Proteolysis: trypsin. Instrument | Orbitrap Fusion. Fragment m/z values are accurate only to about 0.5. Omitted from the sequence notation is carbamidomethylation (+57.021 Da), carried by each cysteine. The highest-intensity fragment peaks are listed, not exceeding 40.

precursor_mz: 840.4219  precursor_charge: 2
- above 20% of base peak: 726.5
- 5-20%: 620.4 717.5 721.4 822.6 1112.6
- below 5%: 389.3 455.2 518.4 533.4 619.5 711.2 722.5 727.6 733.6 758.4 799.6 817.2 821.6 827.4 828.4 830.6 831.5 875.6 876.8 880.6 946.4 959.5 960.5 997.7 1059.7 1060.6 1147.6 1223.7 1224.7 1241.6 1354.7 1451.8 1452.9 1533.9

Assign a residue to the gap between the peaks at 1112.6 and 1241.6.
The separation is 129.0, consistent with glutamate (E) at residue mass 129.0.

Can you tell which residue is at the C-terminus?
K (lysine).

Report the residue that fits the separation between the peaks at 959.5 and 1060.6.
Delta = 101.1; match: threonine (T) (residue mass 101.0).

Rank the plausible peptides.
1. DIPLEDYLTSSEGIK	confident, 99%

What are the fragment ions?
533.4: y5; 620.4: y6; 721.4: y7; 1112.6: y10; 1241.6: y11; 1354.7: y12; 1451.8: y13; 726.5: y13^2; 959.5: b8; 1060.6: b9; 1147.6: b10; 1533.9: b14; 1223.7: y11-H2O; 828.4: b7-H2O; 722.5: y7 iso1; 960.5: b8 iso1; 1224.7: y11-H2O iso1; 1452.9: y13 iso1

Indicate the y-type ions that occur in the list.
y5, y6, y7, y10, y11, y12 and y13.

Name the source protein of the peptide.
peptidylprolyl isomerase (KP509_04G043700, A0A8T2UYR8), residues 95 to 109.

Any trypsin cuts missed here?
No, none.

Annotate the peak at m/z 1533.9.
The ion at m/z 1533.9 is b14, corresponding to the first 14 residues (DIPLEDYLTSSEGI), charge 1+.